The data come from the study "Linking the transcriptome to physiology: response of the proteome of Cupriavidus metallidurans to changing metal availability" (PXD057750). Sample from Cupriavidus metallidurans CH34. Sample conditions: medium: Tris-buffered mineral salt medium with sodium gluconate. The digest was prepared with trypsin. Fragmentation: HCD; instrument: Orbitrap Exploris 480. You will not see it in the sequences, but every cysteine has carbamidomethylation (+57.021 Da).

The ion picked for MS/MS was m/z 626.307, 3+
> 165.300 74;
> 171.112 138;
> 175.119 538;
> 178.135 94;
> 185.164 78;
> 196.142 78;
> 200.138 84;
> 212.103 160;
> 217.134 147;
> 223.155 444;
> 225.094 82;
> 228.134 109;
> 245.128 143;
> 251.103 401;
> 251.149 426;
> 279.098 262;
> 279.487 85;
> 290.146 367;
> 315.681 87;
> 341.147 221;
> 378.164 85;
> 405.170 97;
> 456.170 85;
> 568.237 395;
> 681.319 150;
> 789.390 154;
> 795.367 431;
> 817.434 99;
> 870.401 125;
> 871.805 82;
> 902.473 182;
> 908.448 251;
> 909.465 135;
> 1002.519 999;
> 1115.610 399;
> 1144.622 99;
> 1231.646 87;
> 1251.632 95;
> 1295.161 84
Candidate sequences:
1) AVDPNEPFVINIYDDR: firm
PTMs: none; Elemental formula: C84H125N21O28; Calculated mass: 1875.9003 Da; Bonds covered: 10 of 15; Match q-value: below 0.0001; Precursor neutral mass: 1875.899 Da; Residues whose order the peaks leave open: A1-V2, D3-E6, P7-F8
Identified fragments:
- b2, 171.112
- y1, 175.119
- y2, 290.146
- internal-PNE, 341.147
- y3, 405.170
- internal-DPNE, 456.170
- y4, 568.237
- y5, 681.319
- y6, 795.367
- b8, 870.401
- y7, 908.448
- y10, 1251.632